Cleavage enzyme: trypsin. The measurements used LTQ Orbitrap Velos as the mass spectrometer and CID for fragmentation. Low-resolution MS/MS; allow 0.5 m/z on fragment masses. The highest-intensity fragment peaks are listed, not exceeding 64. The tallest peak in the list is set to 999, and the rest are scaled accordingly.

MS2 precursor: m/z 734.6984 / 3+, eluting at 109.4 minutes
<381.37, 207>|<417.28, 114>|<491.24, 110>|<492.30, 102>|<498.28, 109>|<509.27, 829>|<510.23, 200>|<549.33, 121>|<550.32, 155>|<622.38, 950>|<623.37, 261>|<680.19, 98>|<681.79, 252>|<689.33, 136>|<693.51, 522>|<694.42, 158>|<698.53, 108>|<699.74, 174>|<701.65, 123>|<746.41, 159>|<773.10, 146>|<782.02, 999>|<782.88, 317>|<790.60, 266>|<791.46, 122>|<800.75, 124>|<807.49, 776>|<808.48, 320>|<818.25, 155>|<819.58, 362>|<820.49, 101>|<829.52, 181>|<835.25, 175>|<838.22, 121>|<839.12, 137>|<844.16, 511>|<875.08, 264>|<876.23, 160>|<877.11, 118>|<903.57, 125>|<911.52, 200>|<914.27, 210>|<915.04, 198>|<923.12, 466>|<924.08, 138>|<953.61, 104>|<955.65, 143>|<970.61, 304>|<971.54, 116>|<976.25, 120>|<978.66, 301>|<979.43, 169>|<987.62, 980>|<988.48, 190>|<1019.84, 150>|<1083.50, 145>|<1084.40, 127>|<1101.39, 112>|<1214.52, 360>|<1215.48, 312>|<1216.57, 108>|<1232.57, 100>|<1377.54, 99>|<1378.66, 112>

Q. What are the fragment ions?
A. 381.37: y3+; 498.28: b5-H2O+; 509.27: y4+; 510.23: y4+ isotope; 622.38: y5+; 623.37: y5+ isotope; 689.33: b12-H2O++; 693.51: y6+; 694.42: y6+ isotope; 698.53: b12++; 746.41: b13-H2O++; 782.02: b14-H2O++; 800.75: y13++; 807.49: y7+; 808.48: y7+ isotope; 844.16: y14++; 911.52: b16++; 923.12: y16++; 970.61: y8+; 971.54: y8+ isotope; 987.62: y17++; 1214.52: b11-H2O+; 1215.48: b11-H2O+ isotope; 1232.57: b11+

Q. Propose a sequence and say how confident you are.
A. EVEGTSYHESLYNALQSLR[+6.0201] [0.99]

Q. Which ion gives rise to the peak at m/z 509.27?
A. The identity of the m/z 509.27 peak is y4+: the last 4 residues (QSLR), charge 1+.

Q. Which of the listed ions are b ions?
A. b11, b12 and b16.

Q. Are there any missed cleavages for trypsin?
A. Missed sites: 0.

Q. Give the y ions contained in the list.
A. y3, y4, y5, y6, y7, y8, y13, y14, y16 and y17.